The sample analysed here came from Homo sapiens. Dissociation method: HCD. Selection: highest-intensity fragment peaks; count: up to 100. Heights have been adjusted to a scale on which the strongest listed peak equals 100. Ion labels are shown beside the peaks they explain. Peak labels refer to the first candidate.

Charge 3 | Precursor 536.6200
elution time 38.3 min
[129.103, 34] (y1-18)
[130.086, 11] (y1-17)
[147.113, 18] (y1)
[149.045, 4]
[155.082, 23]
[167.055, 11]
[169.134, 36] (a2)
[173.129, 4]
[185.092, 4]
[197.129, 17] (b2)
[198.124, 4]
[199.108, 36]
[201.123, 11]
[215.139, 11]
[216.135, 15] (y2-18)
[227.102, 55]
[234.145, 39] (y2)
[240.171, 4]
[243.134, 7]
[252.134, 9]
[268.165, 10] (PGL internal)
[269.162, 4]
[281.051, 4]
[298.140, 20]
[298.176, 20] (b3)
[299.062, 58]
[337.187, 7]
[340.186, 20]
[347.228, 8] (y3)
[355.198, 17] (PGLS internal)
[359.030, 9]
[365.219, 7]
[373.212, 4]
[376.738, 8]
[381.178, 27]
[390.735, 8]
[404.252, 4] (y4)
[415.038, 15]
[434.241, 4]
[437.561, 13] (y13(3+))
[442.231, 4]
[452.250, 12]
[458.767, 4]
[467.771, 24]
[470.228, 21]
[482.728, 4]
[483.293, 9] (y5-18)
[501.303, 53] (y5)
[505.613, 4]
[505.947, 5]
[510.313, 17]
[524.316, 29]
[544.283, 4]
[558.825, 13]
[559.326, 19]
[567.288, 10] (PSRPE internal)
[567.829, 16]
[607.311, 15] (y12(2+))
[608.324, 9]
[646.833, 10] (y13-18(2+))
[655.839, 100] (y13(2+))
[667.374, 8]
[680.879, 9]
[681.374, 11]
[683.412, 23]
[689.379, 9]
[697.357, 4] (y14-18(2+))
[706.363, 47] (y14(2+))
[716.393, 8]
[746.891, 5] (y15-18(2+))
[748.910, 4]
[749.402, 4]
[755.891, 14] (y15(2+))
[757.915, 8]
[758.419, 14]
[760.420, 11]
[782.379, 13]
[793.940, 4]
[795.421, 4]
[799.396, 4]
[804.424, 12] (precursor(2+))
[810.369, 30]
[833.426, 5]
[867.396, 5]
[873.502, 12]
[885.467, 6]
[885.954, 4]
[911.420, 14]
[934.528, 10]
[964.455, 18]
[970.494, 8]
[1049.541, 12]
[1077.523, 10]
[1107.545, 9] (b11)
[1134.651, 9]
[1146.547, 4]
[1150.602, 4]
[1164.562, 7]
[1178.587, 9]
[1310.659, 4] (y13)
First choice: PVTPSRPEGGEPGLSK (99%)
Modifications: none | Formula: C69H114N20O24 | Precursor neutral mass: 1606.838 Da | Order taken from the database: S5-E11